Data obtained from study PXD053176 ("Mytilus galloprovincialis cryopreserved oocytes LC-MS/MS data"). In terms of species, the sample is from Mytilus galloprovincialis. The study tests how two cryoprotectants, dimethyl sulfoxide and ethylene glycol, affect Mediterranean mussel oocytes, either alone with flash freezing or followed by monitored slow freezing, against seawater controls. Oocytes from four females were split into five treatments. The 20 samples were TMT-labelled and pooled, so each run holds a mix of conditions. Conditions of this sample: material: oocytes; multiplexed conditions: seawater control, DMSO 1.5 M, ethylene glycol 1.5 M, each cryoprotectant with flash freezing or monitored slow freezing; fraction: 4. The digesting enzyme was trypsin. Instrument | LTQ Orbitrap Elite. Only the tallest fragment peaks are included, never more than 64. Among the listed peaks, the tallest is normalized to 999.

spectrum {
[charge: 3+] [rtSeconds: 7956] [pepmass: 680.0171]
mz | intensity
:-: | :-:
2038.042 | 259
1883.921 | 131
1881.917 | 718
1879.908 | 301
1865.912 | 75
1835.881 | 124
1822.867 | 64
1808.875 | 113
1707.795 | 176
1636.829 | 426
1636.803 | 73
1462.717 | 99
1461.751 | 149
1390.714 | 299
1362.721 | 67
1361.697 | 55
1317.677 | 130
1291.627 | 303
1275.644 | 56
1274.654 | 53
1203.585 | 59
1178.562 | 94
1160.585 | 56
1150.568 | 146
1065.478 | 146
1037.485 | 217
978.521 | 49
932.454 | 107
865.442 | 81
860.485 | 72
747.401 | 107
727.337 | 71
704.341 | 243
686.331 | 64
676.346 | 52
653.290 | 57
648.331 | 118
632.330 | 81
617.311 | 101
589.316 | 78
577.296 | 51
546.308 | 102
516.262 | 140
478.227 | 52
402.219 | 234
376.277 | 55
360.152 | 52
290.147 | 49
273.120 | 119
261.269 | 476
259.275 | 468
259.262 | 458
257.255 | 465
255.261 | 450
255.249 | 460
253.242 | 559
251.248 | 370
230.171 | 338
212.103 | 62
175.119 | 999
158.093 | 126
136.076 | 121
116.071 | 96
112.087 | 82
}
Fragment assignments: nothing assigned
Best match: none found